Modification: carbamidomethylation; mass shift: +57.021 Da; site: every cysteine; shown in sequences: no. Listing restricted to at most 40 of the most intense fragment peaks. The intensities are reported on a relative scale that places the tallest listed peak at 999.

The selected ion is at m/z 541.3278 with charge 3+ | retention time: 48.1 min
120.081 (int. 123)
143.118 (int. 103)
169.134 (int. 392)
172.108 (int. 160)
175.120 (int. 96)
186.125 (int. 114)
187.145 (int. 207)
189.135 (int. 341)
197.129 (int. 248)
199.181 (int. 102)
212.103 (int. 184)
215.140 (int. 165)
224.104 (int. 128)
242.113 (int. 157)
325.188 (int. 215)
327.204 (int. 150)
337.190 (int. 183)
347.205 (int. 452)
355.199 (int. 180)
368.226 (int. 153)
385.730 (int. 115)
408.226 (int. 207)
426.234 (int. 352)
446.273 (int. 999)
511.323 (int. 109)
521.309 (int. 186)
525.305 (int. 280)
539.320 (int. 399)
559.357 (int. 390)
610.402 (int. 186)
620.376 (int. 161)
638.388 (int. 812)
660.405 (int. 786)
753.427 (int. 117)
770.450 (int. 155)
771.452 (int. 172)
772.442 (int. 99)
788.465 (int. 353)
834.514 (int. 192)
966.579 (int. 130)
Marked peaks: 189.135 y1; 347.205 y3; 446.273 y4; 559.357 y5; 660.405 y6; 788.465 y7; 197.129 b2; 525.305 b6; 638.388 b7; 834.514 b9; 172.108 y1-NH3; 770.450 y7-H2O; 385.730 y7-H2O^2; 966.579 y9-H2O; 620.376 b7-H2O; 169.134 a2; 187.145 internal TL-CO; 215.140 internal TL; 224.104 internal PGS-H2O; 242.113 internal PGS; 325.188 internal PVQ; 355.199 internal PGSI; 426.234 internal PVQT; 539.320 internal PVQTL
Peptide: VPGSIALPVQTLVSAR[Methyl]
Estimated confidence: 0.90
Also possible: none in contention
Modifications: methylation on R16
Formula: C73H128N20O21
Error: +3.3 ppm
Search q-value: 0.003
Source protein: Transcription initiation factor TFIID subunit 6 (TAF6, P49848)
Protein positions: 509-524
Organism: Homo sapiens
Precursor neutral mass: 1620.962 Da
Residues the ladder does not order: V1-P2, G3-A6, P8-V9, S14-A15

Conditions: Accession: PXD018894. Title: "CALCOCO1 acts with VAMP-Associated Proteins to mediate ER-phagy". Taxon: Homo sapiens. Recorded for this sample: strain: Flp-In T-REx HEK293; material: cell lysate; genotype: stable expression of EGFP-CALCOCO1; treatment: bait: EGFP-CALCOCO1; extract: GFP immunoprecipitate. Proteins were digested with trypsin. Fragmentation by HCD; spectra measured on Q Exactive.